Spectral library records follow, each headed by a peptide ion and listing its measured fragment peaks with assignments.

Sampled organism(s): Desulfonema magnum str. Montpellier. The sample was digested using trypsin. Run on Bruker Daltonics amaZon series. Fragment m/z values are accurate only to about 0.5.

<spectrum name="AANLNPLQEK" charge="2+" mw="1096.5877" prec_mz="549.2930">
<mz>258.02 276.05 342.18 370.13 387.24 404.25 439.28 441.21 450.23 467.27 477.25 478.32 478.70 484.26 523.53 527.06 532.03 532.53 539.79 540.87 566.41 596.36 614.39 615.41 621.42 666.23 704.71 722.75 728.44 767.94 805.41 822.54 841.26 841.77 935.96 951.49 955.55 959.50 967.41 1026.64</mz>
<relInt>140 284 356 267 92 244 60 78 152 358 85 390 442 814 77 182 95 95 198 999 119 82 645 198 61 81 79 110 874 140 116 130 84 223 81 96 86 87 122 151</relInt>
<annotation>"" "y2" "a4" "b4" "y3-NH3" "y3" "" "" "" "b5-NH3" "" "" "y8++" "b5" "" "" "" "" "" "" "" "y5-H2O" "y5" "y5 iso1" "" "" "" "" "y6" "" "b8-NH3" "b8" "" "" "" "b9" "y8" "" "" "y9"</annotation>
</spectrum>
Probability: 99%

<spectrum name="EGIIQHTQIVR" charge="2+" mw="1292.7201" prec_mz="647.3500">
<mz>272.01 274.21 368.21 385.41 395.01 426.61 432.21 432.86 441.22 468.01 472.01 497.95 512.82 526.24 541.41 558.61 583.09 604.40 605.22 616.42 629.33 630.03 631.38 638.37 661.01 673.47 753.23 754.57 881.69 890.61 912.41 994.81 1002.62 1020.23 1102.01 1102.90 1119.61 1215.41 1334.61 1889.05</mz>
<relInt>22 20 19 15 30 16 19 27 18 13 11 83 58 15 24 18 42 17 25 23 30 52 31 999 13 19 53 25 16 15 14 20 16 13 25 15 19 37 13 31</relInt>
<annotation>"a3" "y2" "" "" "b4-H2O" "" "" "" "" "" "" "y8++" "" "" "b5" "" "y10++" "" "" "y5" "" "" "" "precursor-H2O++" "" "" "y6" "" "" "" "" "y8" "" "" "" "" "b10" "" "" ""</annotation>
</spectrum>
Probability: 99%

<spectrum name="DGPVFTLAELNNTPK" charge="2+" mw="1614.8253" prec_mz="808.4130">
<mz>244.13 345.26 383.01 459.27 512.41 516.33 556.21 573.38 686.48 699.81 712.67 722.28 730.47 777.41 786.49 790.46 799.88 802.45 886.53 925.61 930.40 934.01 975.06 982.43 1025.70 1026.75 1044.57 1109.41 1142.62 1233.50 1247.74 1248.84 1271.79 1272.73 1372.91 1483.82 1661.91 2086.46 2200.70 2314.64</mz>
<relInt>92 166 41 61 37 82 42 296 133 60 80 42 65 49 67 43 999 101 298 51 48 38 36 34 32 35 49 36 34 47 32 50 87 50 75 62 33 77 58 51</relInt>
<annotation>"y2" "y3" "" "y4" "" "b5" "y5-NH3" "y5" "y6" "" "" "" "b7" "" "" "" "precursor-H2O++" "" "y8" "" "b9" "" "" "" "b10-H2O" "" "" "" "" "" "y11" "" "b12" "b12 iso1" "b13" "y14-NH3" "" "" "" ""</annotation>
</spectrum>
Probability: 99%